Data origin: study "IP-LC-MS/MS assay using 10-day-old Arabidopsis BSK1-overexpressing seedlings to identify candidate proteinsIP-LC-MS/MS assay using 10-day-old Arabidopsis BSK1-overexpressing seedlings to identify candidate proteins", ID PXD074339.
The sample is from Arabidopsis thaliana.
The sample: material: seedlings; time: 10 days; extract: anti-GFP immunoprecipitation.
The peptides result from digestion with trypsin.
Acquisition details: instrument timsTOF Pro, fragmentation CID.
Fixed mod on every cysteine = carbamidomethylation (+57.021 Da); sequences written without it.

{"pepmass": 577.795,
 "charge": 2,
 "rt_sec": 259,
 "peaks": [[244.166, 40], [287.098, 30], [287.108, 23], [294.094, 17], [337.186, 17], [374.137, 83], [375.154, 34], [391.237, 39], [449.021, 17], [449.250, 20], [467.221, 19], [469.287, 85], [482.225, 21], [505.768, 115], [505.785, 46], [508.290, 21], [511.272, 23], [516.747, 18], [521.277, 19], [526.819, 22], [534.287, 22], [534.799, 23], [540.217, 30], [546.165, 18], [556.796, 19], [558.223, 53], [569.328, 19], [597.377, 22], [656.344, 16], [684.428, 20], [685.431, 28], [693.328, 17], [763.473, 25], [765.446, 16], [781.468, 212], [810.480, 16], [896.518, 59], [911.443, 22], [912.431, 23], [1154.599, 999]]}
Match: SGGGDPSKPQPK - fairly confident, 90%
Mods: none | Theoretical neutral mass: 1153.5728 Da | Share of listed intensity explained: 73% | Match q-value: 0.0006 | Observed mass: 1153.575 Da
Peaks accounted for: y2 at 244.166, y4 at 469.287, y5 at 597.377, y7 at 781.468, y7++ at 391.237, y10++ at 505.768, y11++ at 534.287, b5 at 374.137, b7 at 558.223, b10 at 911.443, b7-H2O at 540.217, parent at 1154.599